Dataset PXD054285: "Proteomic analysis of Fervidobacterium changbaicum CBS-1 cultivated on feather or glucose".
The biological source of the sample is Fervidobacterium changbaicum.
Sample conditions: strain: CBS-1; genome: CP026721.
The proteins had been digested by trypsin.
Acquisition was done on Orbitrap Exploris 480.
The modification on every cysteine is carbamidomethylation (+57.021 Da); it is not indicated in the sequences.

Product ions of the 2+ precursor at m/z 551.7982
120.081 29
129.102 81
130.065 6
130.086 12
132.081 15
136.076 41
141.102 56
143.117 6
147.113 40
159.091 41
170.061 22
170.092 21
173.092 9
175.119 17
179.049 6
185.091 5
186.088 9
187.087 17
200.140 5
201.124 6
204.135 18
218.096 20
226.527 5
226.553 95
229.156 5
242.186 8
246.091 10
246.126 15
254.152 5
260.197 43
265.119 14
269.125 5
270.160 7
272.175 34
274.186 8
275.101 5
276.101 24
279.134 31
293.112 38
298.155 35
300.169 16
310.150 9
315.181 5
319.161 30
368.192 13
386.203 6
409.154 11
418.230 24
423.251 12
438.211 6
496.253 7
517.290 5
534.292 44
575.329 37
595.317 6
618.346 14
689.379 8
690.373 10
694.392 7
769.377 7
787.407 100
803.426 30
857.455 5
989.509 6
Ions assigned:
* 147.113 = y1
* 204.135 = y2
* 319.161 = y3
* 418.230 = y4
* 517.290 = y5
* 618.346 = y6
* 689.379 = y7
* 803.426 = y8
* 989.509 = y9
* 300.169 = b2
* 129.102 = y1-H2O
* 130.086 = y1-NH3
* 272.175 = a2
* 386.203 = int. NATV
* 159.091 = immonium W
Call: LWNATVVN[Deamidated]GK
Chance of being right: 99%
Formula: C50H79N13O15 | Intensity explained: 28% | Bonds covered: 9 of 9 | From protein: Sugar ABC transporter substrate-binding protein (CBS1_02555, A0ABX5QQX7) | Precursor neutral mass: 1101.582 Da